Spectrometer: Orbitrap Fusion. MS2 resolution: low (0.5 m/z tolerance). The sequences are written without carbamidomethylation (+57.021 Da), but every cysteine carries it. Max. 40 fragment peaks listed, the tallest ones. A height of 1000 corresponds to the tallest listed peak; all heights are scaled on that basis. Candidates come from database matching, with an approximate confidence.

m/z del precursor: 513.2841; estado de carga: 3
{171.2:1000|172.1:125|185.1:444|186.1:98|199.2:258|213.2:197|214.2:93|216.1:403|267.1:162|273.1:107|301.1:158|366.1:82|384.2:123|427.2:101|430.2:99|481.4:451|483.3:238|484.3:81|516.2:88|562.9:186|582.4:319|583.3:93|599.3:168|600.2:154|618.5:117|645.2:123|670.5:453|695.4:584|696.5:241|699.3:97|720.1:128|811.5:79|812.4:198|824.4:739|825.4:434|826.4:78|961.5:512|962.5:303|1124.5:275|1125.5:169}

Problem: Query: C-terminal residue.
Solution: R (arginine).

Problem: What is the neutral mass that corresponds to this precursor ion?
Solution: 1536.830 Da; that is (m/z − 1.00728) times 3.

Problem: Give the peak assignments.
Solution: 171.2 is a2, 185.1 is y1, 199.2 is b2, 366.1 is y3-H2O, 384.2 is y3, 481.4 is y8++, 483.3 is y4, 484.3 is y4 isotope, 562.9 is y9++, 582.4 is y5, 583.3 is y5 isotope, 670.5 is y11++, 695.4 is y6, 696.5 is y6 isotope, 720.1 is y12++, 824.4 is y7, 825.4 is y7 isotope, 961.5 is y8, 962.5 is y8 isotope, 1124.5 is y9, 1125.5 is y9 isotope

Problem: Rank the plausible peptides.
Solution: VVSQYHELVVQAR[Label:13C(6)15N(4)] (high, 99%)

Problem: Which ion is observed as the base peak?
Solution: m/z: 171.2 | Ion: a2 | Description: the first 2 residues (VV), charge 1+, minus CO

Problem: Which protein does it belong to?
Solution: MICOS complex subunit MIC60 (IMMT, Q16891), residues 354 to 366.

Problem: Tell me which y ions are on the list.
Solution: y1, y3, y4, y5, y6, y7, y8, y9, y11 and y12.

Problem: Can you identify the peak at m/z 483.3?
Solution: The signal at m/z 483.3 corresponds to y4, namely the last 4 residues (VQAR), charge 1+.